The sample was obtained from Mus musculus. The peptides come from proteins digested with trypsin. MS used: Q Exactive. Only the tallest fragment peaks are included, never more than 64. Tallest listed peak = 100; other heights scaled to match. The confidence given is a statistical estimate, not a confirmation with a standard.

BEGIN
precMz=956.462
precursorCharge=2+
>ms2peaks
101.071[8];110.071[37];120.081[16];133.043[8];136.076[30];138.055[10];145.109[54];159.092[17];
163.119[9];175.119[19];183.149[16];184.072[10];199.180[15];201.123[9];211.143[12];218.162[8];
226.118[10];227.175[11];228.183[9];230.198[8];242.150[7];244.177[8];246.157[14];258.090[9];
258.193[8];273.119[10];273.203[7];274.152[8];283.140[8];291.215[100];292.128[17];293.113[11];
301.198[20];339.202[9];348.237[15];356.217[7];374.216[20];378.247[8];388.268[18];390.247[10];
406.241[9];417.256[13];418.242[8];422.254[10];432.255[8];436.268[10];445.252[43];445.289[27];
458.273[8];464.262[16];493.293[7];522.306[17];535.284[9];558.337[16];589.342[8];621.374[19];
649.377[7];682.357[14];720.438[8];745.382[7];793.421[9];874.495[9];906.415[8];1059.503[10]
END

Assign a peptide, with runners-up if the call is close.
(+144.10)-TQAIYYC(+57.02)WFEDK(+144.10) (prob. 99%)

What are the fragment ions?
{"y1": 291.215, "y2": 406.241, "y3": 535.284, "y4": 682.357, "b1": 246.157, "b2": 374.216, "b3": 445.252, "b4": 558.337, "y1-H2O": 273.203, "a1": 218.162, "a3": 417.256, "immonium Q": 101.071, "immonium F": 120.081, "immonium C(cam)": 133.043, "immonium Y": 136.076, "immonium W": 159.092, "cleaved tag": 145.109}